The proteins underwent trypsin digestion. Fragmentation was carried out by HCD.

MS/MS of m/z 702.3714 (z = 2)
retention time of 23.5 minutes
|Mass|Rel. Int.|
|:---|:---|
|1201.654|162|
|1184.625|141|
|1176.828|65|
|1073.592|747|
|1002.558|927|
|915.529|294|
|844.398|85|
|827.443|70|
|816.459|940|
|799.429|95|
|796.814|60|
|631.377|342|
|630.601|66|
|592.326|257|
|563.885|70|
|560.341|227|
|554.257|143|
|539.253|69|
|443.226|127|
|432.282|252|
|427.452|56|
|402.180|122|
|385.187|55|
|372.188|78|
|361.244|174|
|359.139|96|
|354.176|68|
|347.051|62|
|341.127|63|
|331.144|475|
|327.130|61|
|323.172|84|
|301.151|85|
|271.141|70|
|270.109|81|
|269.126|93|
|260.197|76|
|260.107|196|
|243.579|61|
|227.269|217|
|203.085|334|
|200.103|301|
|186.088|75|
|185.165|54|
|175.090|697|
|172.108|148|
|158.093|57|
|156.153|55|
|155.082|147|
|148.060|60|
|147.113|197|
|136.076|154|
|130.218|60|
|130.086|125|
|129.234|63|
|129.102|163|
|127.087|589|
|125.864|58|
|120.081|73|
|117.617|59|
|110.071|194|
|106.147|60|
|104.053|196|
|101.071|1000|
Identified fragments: 147.113 (y1) | 260.197 (y2) | 361.244 (y3) | 432.282 (y4) | 560.341 (y5) | 631.377 (y6) | 816.459 (y8) | 915.529 (y9) | 1002.558 (y10) | 1073.592 (y11) | 1201.654 (y12) | 203.085 (b2) | 331.144 (b3) | 402.180 (b4) | 844.398 (b9) | 129.102 (y1-H2O) | 130.086 (y1-NH3) | 799.429 (y8-NH3) | 1184.625 (y12-NH3) | 592.326 (y12-H2O++) | 175.090 (a2) | 158.093 (internal-NA-CO) | 172.108 (internal-QA-CO) | 186.088 (internal-NA) | 200.103 (internal-QA) | 260.107 (internal-MQ) | 271.141 (internal-AAQ) | 301.151 (internal-SVN) | 372.188 (internal-ASVN) | 101.071 (immonium Q) | 104.053 (immonium M)
Call: AMQASVNAAQATLK
ID confidence: confident
PTMs: none; Elemental formula: C58H102N18O20S; Precursor mass error: +3.1 ppm; Share of listed intensity explained: 73%; Bond coverage: 11 of 13; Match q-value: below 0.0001; Precursor neutral mass: 1402.728 Da